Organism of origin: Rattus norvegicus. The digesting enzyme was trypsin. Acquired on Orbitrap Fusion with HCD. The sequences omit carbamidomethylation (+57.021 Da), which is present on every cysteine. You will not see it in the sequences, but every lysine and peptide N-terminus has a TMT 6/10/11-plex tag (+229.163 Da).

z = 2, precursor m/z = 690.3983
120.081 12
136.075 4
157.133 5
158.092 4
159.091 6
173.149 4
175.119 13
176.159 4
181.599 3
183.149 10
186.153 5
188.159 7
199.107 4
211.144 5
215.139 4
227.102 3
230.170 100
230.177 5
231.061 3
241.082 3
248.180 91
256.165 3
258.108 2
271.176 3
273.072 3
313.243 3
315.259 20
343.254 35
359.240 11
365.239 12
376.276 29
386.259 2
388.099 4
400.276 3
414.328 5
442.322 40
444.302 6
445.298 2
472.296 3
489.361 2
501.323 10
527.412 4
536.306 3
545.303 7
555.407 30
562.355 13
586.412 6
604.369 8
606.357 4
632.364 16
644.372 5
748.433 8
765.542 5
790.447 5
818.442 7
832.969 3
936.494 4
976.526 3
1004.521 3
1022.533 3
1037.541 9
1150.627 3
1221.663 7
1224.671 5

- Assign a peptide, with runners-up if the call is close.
  LTGMWWK
Confidence: 99%

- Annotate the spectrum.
  159.091 → W immonium
230.170 → tag ion
315.259 → a1
343.254 → b1
376.276 → y1
444.302 → b2
501.323 → b3
562.355 → y2
604.369 → a4
632.364 → b4
748.433 → y3
790.447 → a5
818.442 → b5
936.494 → y5
976.526 → a6
1004.521 → b6
1037.541 → y6

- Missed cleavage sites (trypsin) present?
  No site was missed.

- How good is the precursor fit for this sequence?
  We calculate m/z 690.3991, so the error is -1.2 ppm.